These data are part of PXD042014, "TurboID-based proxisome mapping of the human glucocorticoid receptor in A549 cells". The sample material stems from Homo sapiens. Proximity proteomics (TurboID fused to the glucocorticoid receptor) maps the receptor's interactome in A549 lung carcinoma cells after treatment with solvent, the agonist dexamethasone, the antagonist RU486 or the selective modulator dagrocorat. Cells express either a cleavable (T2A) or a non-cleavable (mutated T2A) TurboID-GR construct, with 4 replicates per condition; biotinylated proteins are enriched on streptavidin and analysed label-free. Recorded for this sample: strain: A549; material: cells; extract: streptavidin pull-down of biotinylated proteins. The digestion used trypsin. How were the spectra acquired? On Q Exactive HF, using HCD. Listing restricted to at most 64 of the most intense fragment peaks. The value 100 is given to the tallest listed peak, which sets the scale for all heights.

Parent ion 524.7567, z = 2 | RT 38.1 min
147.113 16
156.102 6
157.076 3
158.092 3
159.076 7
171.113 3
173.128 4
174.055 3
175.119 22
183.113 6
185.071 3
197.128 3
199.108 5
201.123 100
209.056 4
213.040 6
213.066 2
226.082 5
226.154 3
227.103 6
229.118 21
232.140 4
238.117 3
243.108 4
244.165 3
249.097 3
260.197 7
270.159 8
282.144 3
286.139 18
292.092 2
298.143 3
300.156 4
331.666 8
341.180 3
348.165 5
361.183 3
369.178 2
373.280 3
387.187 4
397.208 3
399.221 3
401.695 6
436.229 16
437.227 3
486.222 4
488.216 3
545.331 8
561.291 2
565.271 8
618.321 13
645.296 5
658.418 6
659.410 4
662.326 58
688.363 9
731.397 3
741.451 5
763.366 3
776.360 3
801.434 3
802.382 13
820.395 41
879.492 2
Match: DIGTPEAW(+3.99)R - probable
Formula: C45H69N13O16
Protein: AT-rich interactive domain-containing protein 1A (ARID1A, O14497)
Protein positions: 1663-1671
Precursor neutral mass: 1047.499 Da
Order not shown by the fragments: D1-I2, A7-W8
Peak assignments:
a2 201.123
y5 662.326
y7 820.395
y1 175.119
b2 229.118
b3 286.139
y3 436.229
y7-18 802.382
y5^2 331.666
y4 565.271
int GT 159.076
int PE 227.103
y7-18^2 401.695
y5-17 645.296
y2-17 348.165
int TP 199.108
b4 387.187
y6 763.366
int IG 171.113
y1-17 158.092
int PEAW(+3.99) 488.216
b4-18 369.178